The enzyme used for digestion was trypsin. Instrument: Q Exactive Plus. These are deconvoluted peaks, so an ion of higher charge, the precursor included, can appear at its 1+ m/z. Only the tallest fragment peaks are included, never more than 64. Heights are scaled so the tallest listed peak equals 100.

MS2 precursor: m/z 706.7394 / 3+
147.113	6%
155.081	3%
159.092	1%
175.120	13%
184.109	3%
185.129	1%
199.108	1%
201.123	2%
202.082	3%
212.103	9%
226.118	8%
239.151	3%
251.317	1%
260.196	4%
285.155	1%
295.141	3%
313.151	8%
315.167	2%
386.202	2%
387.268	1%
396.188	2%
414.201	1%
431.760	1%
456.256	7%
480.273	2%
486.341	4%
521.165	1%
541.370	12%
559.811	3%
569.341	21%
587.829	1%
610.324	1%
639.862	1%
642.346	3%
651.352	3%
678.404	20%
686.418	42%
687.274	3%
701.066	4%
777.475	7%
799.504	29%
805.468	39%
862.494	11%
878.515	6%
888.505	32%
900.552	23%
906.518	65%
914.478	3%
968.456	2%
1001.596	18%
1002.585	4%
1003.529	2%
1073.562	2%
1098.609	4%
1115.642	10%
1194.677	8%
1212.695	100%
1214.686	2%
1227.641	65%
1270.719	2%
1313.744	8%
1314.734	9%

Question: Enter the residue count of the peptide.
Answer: Its length is 19 residues.

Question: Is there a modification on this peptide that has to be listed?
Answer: No.

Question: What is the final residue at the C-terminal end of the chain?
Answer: Arginine [R].

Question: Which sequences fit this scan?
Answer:
1) VRAEIHVTPNTTIAEVVLR	99%

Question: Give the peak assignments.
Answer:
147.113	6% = n/a
155.081	3% = n/a
159.092	1% = n/a
175.120	13% = y1
184.109	3% = internal PN-CO
185.129	1% = internal IA
199.108	1% = internal TP
201.123	2% = internal VT
202.082	3% = n/a
212.103	9% = internal PN
226.118	8% = n/a
239.151	3% = b2-NH3
251.317	1% = n/a
260.196	4% = n/a
285.155	1% = n/a
295.141	3% = internal TPN-H2O
313.151	8% = internal TPN
315.167	2% = n/a
386.202	2% = n/a
387.268	1% = y3
396.188	2% = n/a
414.201	1% = internal TPNT
431.760	1% = n/a
456.256	7% = b4
480.273	2% = n/a
486.341	4% = y4
521.165	1% = n/a
541.370	12% = n/a
559.811	3% = n/a
569.341	21% = b5
587.829	1% = n/a
610.324	1% = n/a
639.862	1% = n/a
642.346	3% = n/a
651.352	3% = b12-H2O++
678.404	20% = n/a
686.418	42% = y6
687.274	3% = n/a
701.066	4% = precursor-NH3+++
777.475	7% = a7
799.504	29% = y7
805.468	39% = b7
862.494	11% = n/a
878.515	6% = a8
888.505	32% = b8-H2O
900.552	23% = y8
906.518	65% = b8
914.478	3% = n/a
968.456	2% = n/a
1001.596	18% = y9
1002.585	4% = n/a
1003.529	2% = n/a
1073.562	2% = n/a
1098.609	4% = y10-NH3
1115.642	10% = y10
1194.677	8% = y11-H2O
1212.695	100% = y11
1214.686	2% = n/a
1227.641	65% = n/a
1270.719	2% = n/a
1313.744	8% = y12
1314.734	9% = n/a

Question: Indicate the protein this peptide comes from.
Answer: Uncharacterized protein (NVIE_003980, A0A060HLY3), residues 184 to 202.

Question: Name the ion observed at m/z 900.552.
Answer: The identity of the m/z 900.552 peak is y8: the last 8 residues (TIAEVVLR), charge 1+.

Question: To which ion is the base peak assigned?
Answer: m/z 1212.695 is due to y11, that is, the last 11 residues (PNTTIAEVVLR), charge 1+.